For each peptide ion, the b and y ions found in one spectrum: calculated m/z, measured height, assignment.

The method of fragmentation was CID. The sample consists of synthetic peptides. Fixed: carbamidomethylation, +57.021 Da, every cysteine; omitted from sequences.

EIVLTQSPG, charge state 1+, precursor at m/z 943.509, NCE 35
m/z: 342.202; Int: 10 "b3"
m/z: 388.183; Int: 10 "y4"
m/z: 455.286; Int: 30 "b4"
m/z: 489.230; Int: 40 "y5"
m/z: 556.334; Int: 80 "b5"
m/z: 602.314; Int: 60 "y6"
m/z: 684.393; Int: 160 "b6"
m/z: 701.383; Int: 30 "y7"
m/z: 771.425; Int: 999 "b7"
m/z: 868.477; Int: 20 "b8"

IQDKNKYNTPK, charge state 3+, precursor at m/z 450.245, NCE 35
m/z: 147.113; Int: 43 "y1"
m/z: 173.110; Int: 11 "y3++"
m/z: 242.150; Int: 183 "b2"
m/z: 243.140; Int: 32 "b4++"
m/z: 244.166; Int: 107 "y2"
m/z: 311.663; Int: 21 "y5++"
m/z: 345.213; Int: 32 "y3"
m/z: 357.177; Int: 97 "b3"
m/z: 364.208; Int: 75 "b6++"
m/z: 375.711; Int: 32 "y6++"
m/z: 432.732; Int: 258 "y7++"
m/z: 459.256; Int: 54 "y4"
m/z: 485.272; Int: 21 "b4"
m/z: 496.780; Int: 322 "y8++"
m/z: 502.762; Int: 11 "b8++"
m/z: 553.285; Int: 301 "b9++"
m/z: 554.293; Int: 999 "y9++"
m/z: 599.315; Int: 11 "b5"
m/z: 601.812; Int: 183 "b10++"
m/z: 618.323; Int: 623 "y10++"
m/z: 622.320; Int: 150 "y5"
m/z: 727.410; Int: 21 "b6"
m/z: 750.414; Int: 21 "y6"
m/z: 864.457; Int: 43 "y7"

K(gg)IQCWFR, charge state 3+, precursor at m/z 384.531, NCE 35
m/z: 175.119; Int: 100 "y1"
m/z: 178.618; Int: 40 "b2++"
m/z: 254.637; Int: 100 "y3++"
m/z: 322.187; Int: 999 "y2"
m/z: 334.652; Int: 220 "y4++"
m/z: 356.229; Int: 519 "b2"
m/z: 398.682; Int: 290 "y5++"
m/z: 415.703; Int: 390 "b5++"
m/z: 455.224; Int: 20 "y6++"
m/z: 484.288; Int: 160 "b3"
m/z: 489.237; Int: 50 "b6++"
m/z: 508.267; Int: 589 "y3"
m/z: 644.318; Int: 90 "b4"
m/z: 668.297; Int: 519 "y4"
m/z: 796.356; Int: 30 "y5"

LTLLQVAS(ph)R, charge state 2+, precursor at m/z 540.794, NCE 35
m/z: 175.119; Int: 90 "y1"
m/z: 215.139; Int: 380 "b2"
m/z: 256.615; Int: 20 "y4++"
m/z: 320.644; Int: 20 "y5++"
m/z: 328.223; Int: 420 "b3"
m/z: 342.117; Int: 380 "y2"
m/z: 377.186; Int: 30 "y6++"
m/z: 413.154; Int: 869 "y3"
m/z: 433.728; Int: 569 "y7++"
m/z: 441.307; Int: 789 "b4"
m/z: 484.252; Int: 280 "y8++"
m/z: 512.223; Int: 999 "y4"
m/z: 569.366; Int: 360 "b5"
m/z: 640.281; Int: 290 "y5"
m/z: 668.434; Int: 500 "b6"
m/z: 739.471; Int: 320 "b7"
m/z: 753.365; Int: 769 "y6"
m/z: 866.450; Int: 819 "y7"
m/z: 906.470; Int: 20 "b8"
m/z: 967.497; Int: 60 "y8"

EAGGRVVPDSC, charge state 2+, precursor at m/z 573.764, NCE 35
m/z: 179.048; Int: 20 "y1"
m/z: 266.081; Int: 30 "y2"
m/z: 471.231; Int: 10 "b5"
m/z: 478.160; Int: 999 "y4"
m/z: 484.743; Int: 30 "b10++"
m/z: 509.243; Int: 20 "y10++"
m/z: 669.368; Int: 709 "b7"
m/z: 766.421; Int: 10 "b8"
m/z: 881.448; Int: 30 "b9"
m/z: 946.441; Int: 20 "y9"
m/z: 968.480; Int: 50 "b10"

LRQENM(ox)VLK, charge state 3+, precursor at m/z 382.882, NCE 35
m/z: 130.602; Int: 317 "y2++"
m/z: 147.113; Int: 634 "y1"
m/z: 199.629; Int: 49 "b3++"
m/z: 253.654; Int: 317 "y4++"
m/z: 260.197; Int: 512 "y2"
m/z: 264.150; Int: 195 "b4++"
m/z: 270.192; Int: 268 "b2"
m/z: 310.675; Int: 171 "y5++"
m/z: 321.172; Int: 512 "b5++"
m/z: 359.265; Int: 975 "y3"
m/z: 375.197; Int: 24 "y6++"
m/z: 394.690; Int: 536 "b6++"
m/z: 398.251; Int: 219 "b3"
m/z: 439.226; Int: 146 "y7++"
m/z: 444.224; Int: 560 "b7++"
m/z: 500.766; Int: 634 "b8++"
m/z: 506.301; Int: 536 "y4"
m/z: 517.277; Int: 999 "y8++"
m/z: 527.294; Int: 244 "b4"
m/z: 620.344; Int: 219 "y5"
m/z: 641.337; Int: 97 "b5"
m/z: 788.372; Int: 49 "b6"
m/z: 887.440; Int: 73 "b7"

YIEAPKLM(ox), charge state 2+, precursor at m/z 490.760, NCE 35
m/z: 166.053; Int: 10 "y1"
m/z: 252.646; Int: 20 "y4++"
m/z: 277.155; Int: 410 "b2"
m/z: 406.197; Int: 130 "b3"
m/z: 407.232; Int: 30 "y3"
m/z: 408.237; Int: 10 "b7++"
m/z: 409.228; Int: 30 "y7++"
m/z: 477.234; Int: 180 "b4"
m/z: 504.285; Int: 300 "y4"
m/z: 575.322; Int: 210 "y5"
m/z: 704.365; Int: 999 "y6"
m/z: 815.466; Int: 20 "b7"

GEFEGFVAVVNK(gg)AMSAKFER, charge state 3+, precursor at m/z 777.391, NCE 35
m/z: 334.140; Int: 60 "b3"
m/z: 434.721; Int: 10 "y7++"
m/z: 451.230; Int: 30 "y3"
m/z: 463.182; Int: 40 "b4"
m/z: 470.239; Int: 10 "y8++"
m/z: 520.204; Int: 20 "b5"
m/z: 579.325; Int: 30 "y4"
m/z: 591.308; Int: 30 "y9++"
m/z: 648.330; Int: 120 "y10++"
m/z: 650.362; Int: 40 "y5"
m/z: 667.272; Int: 50 "b6"
m/z: 696.351; Int: 30 "b12++"
m/z: 697.864; Int: 130 "y11++"
m/z: 731.870; Int: 30 "b13++"
m/z: 737.394; Int: 60 "y6"
m/z: 747.398; Int: 290 "y12++"
m/z: 766.341; Int: 120 "b7"
m/z: 782.917; Int: 90 "y13++"
m/z: 797.390; Int: 10 "b14++"
m/z: 832.451; Int: 689 "y14++"
m/z: 837.378; Int: 50 "b8"
m/z: 840.906; Int: 20 "b15++"
m/z: 868.435; Int: 50 "y7"
m/z: 876.425; Int: 10 "b16++"
m/z: 905.985; Int: 270 "y15++"
m/z: 934.496; Int: 999 "y16++"
m/z: 936.446; Int: 50 "b9"
m/z: 939.472; Int: 50 "y8"
m/z: 940.472; Int: 10 "b17++"
m/z: 999.017; Int: 390 "y17++"
m/z: 1035.515; Int: 40 "b10"
m/z: 1072.552; Int: 290 "y18++"
m/z: 1078.528; Int: 10 "b19++"
m/z: 1181.609; Int: 10 "y9"
m/z: 1295.652; Int: 20 "y10"

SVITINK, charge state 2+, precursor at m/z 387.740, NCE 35
m/z: 187.108; Int: 350 "b2"
m/z: 261.156; Int: 10 "y2"
m/z: 294.689; Int: 60 "y5++"
m/z: 300.192; Int: 60 "b3"
m/z: 344.224; Int: 20 "y6++"
m/z: 374.240; Int: 80 "y3"
m/z: 401.239; Int: 20 "b4"
m/z: 475.287; Int: 180 "y4"
m/z: 588.372; Int: 999 "y5"

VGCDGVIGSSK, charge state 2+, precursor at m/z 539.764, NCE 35
m/z: 157.097; Int: 20 "b2"
m/z: 234.145; Int: 50 "y2"
m/z: 317.128; Int: 160 "b3"
m/z: 321.177; Int: 90 "y3"
m/z: 378.198; Int: 559 "y4"
m/z: 432.155; Int: 360 "b4"
m/z: 461.719; Int: 999 "y9++"
m/z: 489.176; Int: 50 "b5"
m/z: 490.229; Int: 150 "y10++"
m/z: 491.282; Int: 589 "y5"
m/z: 588.245; Int: 140 "b6"
m/z: 590.351; Int: 80 "y6"
m/z: 647.372; Int: 529 "y7"
m/z: 701.329; Int: 220 "b7"
m/z: 758.350; Int: 40 "b8"
m/z: 762.399; Int: 440 "y8"
m/z: 845.382; Int: 30 "b9"
m/z: 922.430; Int: 170 "y9"
m/z: 932.414; Int: 10 "b10"
m/z: 979.451; Int: 290 "y10"